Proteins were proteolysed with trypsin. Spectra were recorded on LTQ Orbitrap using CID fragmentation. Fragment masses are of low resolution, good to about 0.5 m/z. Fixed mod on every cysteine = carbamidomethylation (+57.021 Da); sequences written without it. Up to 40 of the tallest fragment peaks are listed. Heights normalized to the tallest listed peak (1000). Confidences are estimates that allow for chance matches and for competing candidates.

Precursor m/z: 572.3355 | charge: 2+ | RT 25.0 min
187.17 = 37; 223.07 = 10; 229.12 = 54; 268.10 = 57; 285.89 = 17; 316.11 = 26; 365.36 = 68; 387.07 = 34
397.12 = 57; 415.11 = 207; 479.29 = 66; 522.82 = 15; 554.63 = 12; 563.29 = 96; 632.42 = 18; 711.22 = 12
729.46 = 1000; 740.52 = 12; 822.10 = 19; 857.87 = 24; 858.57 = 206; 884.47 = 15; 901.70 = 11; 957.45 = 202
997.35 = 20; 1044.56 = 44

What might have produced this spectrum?
1) VSVEPGTTILK (prob. 99%)

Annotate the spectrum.
b2 at 187.17, b3-18 at 268.10, y7^2 at 365.36, a4 at 387.07, b4-18 at 397.12, b4 at 415.11, y9^2 at 479.29, precursor-18^2 at 563.29, y7 at 729.46, y8 at 858.57, b9 at 884.47, y9 at 957.45, b10 at 997.35, y10 at 1044.56

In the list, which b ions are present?
b2, b4, b9 and b10.

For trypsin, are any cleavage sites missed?
None present.

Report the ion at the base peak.
The ion y7 accounts for m/z 729.46: the last 7 residues (PGTTILK), charge 1+.